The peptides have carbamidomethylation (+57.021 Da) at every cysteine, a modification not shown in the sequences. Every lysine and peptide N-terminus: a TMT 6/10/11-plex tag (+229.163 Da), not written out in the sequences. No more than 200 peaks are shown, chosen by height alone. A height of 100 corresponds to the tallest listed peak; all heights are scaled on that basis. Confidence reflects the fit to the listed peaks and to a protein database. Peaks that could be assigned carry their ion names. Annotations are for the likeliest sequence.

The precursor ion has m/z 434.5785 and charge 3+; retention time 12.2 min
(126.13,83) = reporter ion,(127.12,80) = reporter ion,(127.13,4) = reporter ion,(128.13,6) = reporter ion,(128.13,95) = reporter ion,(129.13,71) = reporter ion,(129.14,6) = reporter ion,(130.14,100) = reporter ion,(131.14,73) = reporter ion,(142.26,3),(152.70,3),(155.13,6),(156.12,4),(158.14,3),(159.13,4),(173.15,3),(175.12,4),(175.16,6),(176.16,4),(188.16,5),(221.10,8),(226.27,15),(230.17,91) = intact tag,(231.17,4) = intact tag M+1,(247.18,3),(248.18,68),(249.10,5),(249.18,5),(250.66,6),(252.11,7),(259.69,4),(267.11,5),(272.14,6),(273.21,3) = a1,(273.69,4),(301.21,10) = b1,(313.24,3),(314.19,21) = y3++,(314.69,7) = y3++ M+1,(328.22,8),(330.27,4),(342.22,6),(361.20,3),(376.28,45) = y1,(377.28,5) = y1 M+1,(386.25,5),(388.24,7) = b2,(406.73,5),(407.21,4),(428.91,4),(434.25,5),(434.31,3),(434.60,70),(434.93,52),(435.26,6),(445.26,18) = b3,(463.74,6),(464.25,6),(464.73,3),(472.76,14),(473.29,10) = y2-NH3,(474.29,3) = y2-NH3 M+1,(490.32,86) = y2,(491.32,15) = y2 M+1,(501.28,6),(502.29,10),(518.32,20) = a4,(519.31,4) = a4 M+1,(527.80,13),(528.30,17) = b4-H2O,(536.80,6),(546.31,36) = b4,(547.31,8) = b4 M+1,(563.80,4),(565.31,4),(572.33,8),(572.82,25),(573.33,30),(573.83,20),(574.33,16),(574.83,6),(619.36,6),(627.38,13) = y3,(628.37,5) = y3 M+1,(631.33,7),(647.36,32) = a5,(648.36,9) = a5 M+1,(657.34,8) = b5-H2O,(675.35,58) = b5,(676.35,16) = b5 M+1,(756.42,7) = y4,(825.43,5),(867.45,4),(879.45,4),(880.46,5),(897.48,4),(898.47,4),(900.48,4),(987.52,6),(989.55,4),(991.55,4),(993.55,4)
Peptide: ASGTEHNK
Est. probability: 0.99
Mods: only the fixed ones | Molecular formula: C49[13C]8H94N14[15N]2O18 | Share of listed intensity explained: 64% | From protein: RNA exonuclease 4 (REXO4, Q9GZR2) | Observed mass: 1300.714 Da

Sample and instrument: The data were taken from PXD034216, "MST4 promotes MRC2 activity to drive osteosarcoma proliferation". Sample source (organism): Homo sapiens. Sample details: strain: SaOS-2; material: osteosarcoma cells; tmt mix: MST4 overexpression and empty vector control, three replicates each. enzyme=trypsin. Instrument: Orbitrap Fusion, HCD.